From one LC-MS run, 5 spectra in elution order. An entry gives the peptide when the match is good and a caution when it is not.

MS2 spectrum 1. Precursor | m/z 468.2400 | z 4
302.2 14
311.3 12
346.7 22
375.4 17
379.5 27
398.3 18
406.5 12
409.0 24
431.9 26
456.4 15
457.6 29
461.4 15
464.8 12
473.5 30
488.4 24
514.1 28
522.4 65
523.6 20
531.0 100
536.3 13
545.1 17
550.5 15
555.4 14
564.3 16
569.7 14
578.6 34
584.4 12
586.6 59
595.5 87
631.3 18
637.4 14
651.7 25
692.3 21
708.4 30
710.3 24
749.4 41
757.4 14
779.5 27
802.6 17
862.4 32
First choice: SDQHQNLAIIGHVDHGK as its M+1 isotope (confidence 99%)
PTMs: none | Theoretical neutral mass: 1867.9289 Da
Fragment annotation: 456.4 y4 | 555.4 y5 | 692.3 y6 | 749.4 y7 | 375.4 y7^2 | 862.4 y8 | 431.9 y8^2 | 488.4 y9^2 | 637.4 y12^2 | 710.3 b6

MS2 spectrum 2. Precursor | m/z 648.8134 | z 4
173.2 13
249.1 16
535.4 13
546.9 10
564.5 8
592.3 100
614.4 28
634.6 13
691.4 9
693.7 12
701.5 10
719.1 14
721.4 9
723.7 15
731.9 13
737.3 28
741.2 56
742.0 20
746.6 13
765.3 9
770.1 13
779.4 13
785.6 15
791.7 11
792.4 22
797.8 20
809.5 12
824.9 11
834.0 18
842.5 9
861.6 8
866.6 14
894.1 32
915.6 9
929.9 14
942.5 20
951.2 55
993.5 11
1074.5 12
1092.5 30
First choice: TVEMHHEEVPKAEPGDNVGFNVR as its M+1 isotope (confidence 90%)
PTMs: none | Theoretical neutral mass: 2590.2234 Da
Fragment annotation: 535.4 y4 | 592.3 y5 | 691.4 y6 | 1074.5 y10 | 797.8 y21^3 | 993.5 b8 | 1092.5 b9 | 546.9 b9^2 | 894.1 b16^2 | 951.2 b17^2 | 634.6 b17^3 | 173.2 a2

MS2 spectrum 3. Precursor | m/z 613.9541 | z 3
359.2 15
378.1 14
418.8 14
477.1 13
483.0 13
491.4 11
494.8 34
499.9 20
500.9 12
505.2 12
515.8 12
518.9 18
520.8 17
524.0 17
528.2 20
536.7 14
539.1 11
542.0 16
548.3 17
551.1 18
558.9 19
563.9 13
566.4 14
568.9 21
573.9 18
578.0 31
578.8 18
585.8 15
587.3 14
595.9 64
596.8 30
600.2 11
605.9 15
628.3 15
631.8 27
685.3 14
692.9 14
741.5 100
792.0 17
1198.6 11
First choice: SGLTPEEFFFHAM(+57.02)GGR (confidence 20%) or SGLTPEEFFFH(+57.02)AMGGR (confidence 15%) or SGLTPE(+57.02)EFFFHAMGGR (confidence 5%) or none of these (confidence 60%)
Fragment annotation for the leading candidate: 477.1 y4 | 548.3 y5 | 685.3 y6 | 563.9 y9^2 | 628.3 y10^2 | 692.9 y11^2 | 741.5 y12^2 | 494.8 y12^3 | 792.0 y13^2 | 359.2 b4 | 505.2 b9^2 | 578.0 b10^2

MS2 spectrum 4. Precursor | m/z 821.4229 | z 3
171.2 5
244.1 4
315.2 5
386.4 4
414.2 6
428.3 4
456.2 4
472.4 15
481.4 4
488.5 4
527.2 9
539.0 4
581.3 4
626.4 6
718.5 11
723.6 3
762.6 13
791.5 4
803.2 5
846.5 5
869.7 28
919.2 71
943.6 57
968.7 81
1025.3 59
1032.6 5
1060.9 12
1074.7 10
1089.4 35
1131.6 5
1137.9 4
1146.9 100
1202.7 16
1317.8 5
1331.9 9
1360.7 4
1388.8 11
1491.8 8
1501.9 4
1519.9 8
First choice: AVDGALVVVDAVEGAMPQTETVLR with a sodium ion in place of a proton (+21.982 Da) (unlocalised) (confidence 90%)
Fragment annotation: 488.5 y4 | 718.5 y6 | 846.5 y7 | 943.6 y8 | 472.4 y8^2 | 1074.7 y9 | 1202.7 y11 | 1331.9 y12 | 869.7 y16^2 | 919.2 y17^2 | 968.7 y18^2 | 1025.3 y19^2 | 1060.9 y20^2 | 1089.4 y21^2 | 1146.9 y22^2 | 171.2 b2 | 414.2 b5 | 527.2 b6 | 626.4 b7 | 481.4 b10^2 | 1032.6 b11 | 1131.6 b12 | 1317.8 b14 | 1388.8 b15 | 1519.9 b16 | 315.2 a4 | 386.4 a5

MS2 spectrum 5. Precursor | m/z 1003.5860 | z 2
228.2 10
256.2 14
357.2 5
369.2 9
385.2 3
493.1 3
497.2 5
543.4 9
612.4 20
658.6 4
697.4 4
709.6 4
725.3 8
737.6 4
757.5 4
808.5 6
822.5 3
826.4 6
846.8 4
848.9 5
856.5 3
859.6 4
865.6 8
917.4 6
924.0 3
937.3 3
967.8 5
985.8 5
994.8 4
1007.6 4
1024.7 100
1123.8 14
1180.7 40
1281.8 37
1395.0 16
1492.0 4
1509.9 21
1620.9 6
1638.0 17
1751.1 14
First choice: (+57.02)-VVLQDLTGVPAVVDLAALR (confidence 65%) or none of these (confidence 35%)
Fragment annotation: 543.4 y5 | 658.6 y6 | 757.5 y7 | 856.5 y8 | 1024.7 y10 | 1123.8 y11 | 1180.7 y12 | 1281.8 y13 | 1395.0 y14 | 1509.9 y15 | 1638.0 y16 | 1751.1 y17 | 256.2 b2 | 369.2 b3 | 497.2 b4 | 612.4 b5 | 725.3 b6 | 826.4 b7 | 1007.6 y10-NH3 | 1492.0 y15-H2O | 1620.9 y16-NH3 | 808.5 b7-H2O | 865.6 b8-H2O | 228.2 a2 | 697.4 a6 | 994.8 precursor-H2O^2

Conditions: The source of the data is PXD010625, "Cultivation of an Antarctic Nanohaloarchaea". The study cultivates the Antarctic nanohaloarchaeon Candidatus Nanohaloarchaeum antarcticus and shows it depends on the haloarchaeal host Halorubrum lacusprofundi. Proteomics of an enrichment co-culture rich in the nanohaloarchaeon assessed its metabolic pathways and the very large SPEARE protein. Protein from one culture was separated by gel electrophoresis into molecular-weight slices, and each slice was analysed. Proteins were cut into peptides with trypsin. Acquisition was done on Orbitrap Fusion Lumos. The fragment scans are low resolution (about ±0.5 m/z).